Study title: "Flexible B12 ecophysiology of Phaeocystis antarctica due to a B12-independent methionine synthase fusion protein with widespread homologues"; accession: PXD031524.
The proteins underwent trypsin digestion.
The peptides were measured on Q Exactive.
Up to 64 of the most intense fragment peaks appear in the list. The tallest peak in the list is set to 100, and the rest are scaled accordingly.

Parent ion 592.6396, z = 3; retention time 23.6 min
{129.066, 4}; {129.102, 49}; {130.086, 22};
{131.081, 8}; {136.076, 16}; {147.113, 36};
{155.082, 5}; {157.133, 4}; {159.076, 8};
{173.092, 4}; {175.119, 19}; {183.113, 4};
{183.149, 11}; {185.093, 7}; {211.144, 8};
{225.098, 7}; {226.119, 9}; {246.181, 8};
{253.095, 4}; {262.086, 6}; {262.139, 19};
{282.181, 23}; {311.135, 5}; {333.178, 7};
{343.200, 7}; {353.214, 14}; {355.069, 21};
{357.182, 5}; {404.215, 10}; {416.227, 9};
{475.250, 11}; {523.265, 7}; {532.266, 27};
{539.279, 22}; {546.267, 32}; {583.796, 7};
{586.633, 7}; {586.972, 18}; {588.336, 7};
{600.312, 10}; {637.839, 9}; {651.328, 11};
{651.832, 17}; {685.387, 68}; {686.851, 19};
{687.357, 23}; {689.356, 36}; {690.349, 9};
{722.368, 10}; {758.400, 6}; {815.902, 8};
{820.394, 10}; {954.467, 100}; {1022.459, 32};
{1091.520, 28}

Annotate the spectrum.
y1 +K (147.113), y2 +D (262.139), y3 +A (333.178), y4 +A (404.215), y5 +A (475.250), y6 +L (588.336), y7 +P (685.387), y7++ (343.200), b2 +SA (159.076), b4 +TR (416.227), b6 +PS (600.312), b10 (954.467), b11 +H (1091.520), b11++ (546.267), b13++ +PL (651.328), b14++ +A (686.851), b15++ +A (722.368), y1-H2O (129.102), y1-NH3 (130.086), a2 (131.081), prec-H2O+++ (586.633), prec-NH3+++ (586.972), internal AT-H2O (155.082), internal AT (173.092), internal PL-CO (183.149), internal PS (185.093), internal PL (211.144), internal PLA (282.181), internal PLAAAD (539.279), b14++ M+1 (687.357)

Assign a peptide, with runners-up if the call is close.
SATRPSPAADHPLAAADK - almost certain, 99%

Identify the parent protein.
RRM domain-containing protein (PANT1444_LOCUS8732, A0A7S0EIV0), residues 116 to 133.

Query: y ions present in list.
y1, y2, y3, y4, y5, y6 and y7.

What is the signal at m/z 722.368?
m/z 722.368 corresponds to b15++, i.e. the first 15 residues (SATRPSPAADHPLAA), charge 2+.